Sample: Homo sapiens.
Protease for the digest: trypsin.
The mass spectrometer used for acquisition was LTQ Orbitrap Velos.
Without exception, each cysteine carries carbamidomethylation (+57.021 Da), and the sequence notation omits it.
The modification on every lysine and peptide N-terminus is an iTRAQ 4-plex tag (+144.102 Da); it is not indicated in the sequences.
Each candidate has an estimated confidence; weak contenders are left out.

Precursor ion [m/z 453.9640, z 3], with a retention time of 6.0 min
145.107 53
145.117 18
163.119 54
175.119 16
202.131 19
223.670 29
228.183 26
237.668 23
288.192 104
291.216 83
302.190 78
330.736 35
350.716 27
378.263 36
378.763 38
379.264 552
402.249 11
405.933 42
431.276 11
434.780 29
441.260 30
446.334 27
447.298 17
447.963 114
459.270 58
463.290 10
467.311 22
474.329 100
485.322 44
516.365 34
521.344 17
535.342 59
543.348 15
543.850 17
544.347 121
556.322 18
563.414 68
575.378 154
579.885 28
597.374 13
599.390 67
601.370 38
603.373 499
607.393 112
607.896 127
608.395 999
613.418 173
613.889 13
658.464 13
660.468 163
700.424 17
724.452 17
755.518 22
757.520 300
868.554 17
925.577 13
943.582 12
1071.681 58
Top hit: GKEPPKK
Certainty: 0.99
Alternatives: none close
PTMs: only the fixed ones
Molecular formula: C51[13C]12H110N14[15N]4O14
Mass error: -2.3 ppm
Intensity explained: 49%
Backbone bonds with an ion: 6 of 6
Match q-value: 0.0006
Protein: Heterogeneous nuclear ribonucleoprotein D-like (HNRNPDL, O14979)
Organism: Homo sapiens
Neutral mass: 1358.870 Da
Order not shown by the fragments: none
Ions assigned:
y1: 291.216
y2: 563.414
y3: 660.468
y3^2: 330.736
y4: 757.520
y4^2: 379.264
y6^2: 579.885
b1: 202.131
b2: 474.329
b2^2: 237.668
b3: 603.373
b3^2: 302.190
b4: 700.424
b4^2: 350.716
b6^2: 535.342
y5-18: 868.554
y5-18^2: 434.780
a2: 446.334
a3: 575.378
p-18^3: 447.963
KE internal: 402.249
PPK internal: 467.311